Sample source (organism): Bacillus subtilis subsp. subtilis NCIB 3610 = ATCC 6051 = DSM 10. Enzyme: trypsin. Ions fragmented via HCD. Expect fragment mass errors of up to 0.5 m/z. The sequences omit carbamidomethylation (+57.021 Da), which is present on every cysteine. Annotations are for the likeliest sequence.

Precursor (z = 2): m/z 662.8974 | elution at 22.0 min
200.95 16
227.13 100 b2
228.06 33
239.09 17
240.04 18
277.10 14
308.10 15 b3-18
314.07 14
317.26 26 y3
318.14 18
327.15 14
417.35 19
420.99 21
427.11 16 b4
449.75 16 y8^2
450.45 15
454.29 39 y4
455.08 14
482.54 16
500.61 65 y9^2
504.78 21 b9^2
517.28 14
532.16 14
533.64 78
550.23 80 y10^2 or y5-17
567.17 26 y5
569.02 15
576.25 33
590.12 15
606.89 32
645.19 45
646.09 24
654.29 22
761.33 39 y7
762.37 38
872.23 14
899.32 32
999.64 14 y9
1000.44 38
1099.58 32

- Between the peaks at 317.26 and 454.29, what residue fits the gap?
  The step is 137.03; histidine (H) has residue mass 137.06 and matches it.

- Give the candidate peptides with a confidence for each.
  ILVTHGHLHGIK
Est. probability: 0.99

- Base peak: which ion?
  m/z 227.13 is due to b2, that is, the first 2 residues (IL), charge 1+.